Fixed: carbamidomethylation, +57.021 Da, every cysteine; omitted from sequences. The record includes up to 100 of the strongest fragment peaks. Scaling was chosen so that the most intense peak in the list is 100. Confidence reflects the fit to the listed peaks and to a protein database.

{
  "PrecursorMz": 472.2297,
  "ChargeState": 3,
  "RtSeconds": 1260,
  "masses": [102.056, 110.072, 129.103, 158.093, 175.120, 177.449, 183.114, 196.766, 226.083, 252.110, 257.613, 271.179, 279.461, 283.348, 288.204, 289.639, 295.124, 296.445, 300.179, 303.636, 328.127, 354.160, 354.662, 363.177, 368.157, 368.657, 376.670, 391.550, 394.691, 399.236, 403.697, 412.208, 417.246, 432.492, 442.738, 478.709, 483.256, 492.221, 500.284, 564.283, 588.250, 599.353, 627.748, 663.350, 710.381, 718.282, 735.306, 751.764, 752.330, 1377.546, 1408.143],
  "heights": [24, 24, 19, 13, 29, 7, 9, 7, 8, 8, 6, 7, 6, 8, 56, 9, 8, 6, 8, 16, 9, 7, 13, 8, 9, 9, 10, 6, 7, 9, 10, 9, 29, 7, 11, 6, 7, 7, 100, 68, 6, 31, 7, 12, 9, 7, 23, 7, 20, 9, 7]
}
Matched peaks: Imm-E = 102.056, Imm-H = 110.072, y1-NH3 = 158.093, y1 = 175.120, internal NH = 252.110, y2-NH3 = 271.179, y2 = 288.204, b5-NH3 2+ = 303.636, b3-NH3 = 363.177, b6-NH3 2+ = 368.157, b6 2+ = 376.670, y3-H2O = 399.236, y3 = 417.246, b4-NH3 = 492.221, y4-CH4SO = 500.284, y4 = 564.283, y5-CH4SO = 599.353, y5 = 663.350, b6-NH3 = 735.306, b6 = 752.330
Candidates:
- KNHENEVM[Oxidation]ELR, 99%
Modified residues: oxidation on M8
Calculated mass: 1413.6671 Da
Precursor error: +0.1 ppm
Bonds covered: 5 of 10
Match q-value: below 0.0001
Neutral mass: 1413.667 Da
Order not fixed by the main ion series: K1-E6

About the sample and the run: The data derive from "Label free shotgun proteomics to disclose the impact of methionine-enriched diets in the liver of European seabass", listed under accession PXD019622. Species of origin: Dicentrarchus labrax. Experimental condition: material: liver; time: 85 days of feeding. Protease for the digest: trypsin. Acquired on Q Exactive.